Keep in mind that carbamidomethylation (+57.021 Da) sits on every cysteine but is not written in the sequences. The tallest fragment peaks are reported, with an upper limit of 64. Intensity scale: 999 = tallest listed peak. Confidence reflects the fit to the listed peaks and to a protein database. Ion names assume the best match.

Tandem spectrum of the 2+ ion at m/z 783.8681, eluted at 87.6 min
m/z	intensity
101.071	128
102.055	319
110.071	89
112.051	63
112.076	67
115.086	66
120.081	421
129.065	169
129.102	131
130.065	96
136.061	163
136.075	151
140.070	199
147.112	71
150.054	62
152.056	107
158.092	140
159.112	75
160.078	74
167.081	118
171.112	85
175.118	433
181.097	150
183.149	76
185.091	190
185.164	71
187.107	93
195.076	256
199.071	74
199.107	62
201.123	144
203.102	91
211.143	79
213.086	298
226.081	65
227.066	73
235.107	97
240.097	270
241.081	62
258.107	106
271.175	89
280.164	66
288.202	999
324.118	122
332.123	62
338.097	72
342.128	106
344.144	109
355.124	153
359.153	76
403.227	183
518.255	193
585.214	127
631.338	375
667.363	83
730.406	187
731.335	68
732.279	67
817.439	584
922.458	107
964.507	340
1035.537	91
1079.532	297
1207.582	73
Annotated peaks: 175.118 y1, 288.202 y2, 403.227 y3, 518.255 y4, 631.338 y5, 730.406 y6, 817.439 y7, 964.507 y8, 1079.532 y9, 1207.582 y10, 158.092 y1-NH3, 271.175 y2-NH3, 213.086 b2-H2O, 342.128 b3-H2O, 585.214 b5-H2O, 732.279 b6-H2O, 102.055 a1, 203.102 a2, 159.112 SV-CO internal, 187.107 SV internal, 235.107 FS internal, 240.097 EQ-H2O internal, 258.107 EQ internal, 344.144 LDD internal, 359.153 TEQ internal, 101.071 imm. Q, 120.081 imm. F
Best match: ETEQDFSVLDDLR
Estimated probability: 99%
PTMs: none
Molecular formula: C66H103N17O27
Precursor mass error: +0.5 ppm
Share of listed intensity explained: 62%
Cleavages seen: 10 of 12
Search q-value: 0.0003

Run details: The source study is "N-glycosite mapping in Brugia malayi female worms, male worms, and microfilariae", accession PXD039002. The sample was sourced from Brugia malayi. Conditions of this sample: material: microfilariae; time: microfilariae; treatment: PNGase F deglycosylation in 18O water; extract: total tryptic peptides (no enrichment). Protein digestion was performed with trypsin. Spectra were recorded on Q Exactive using HCD fragmentation.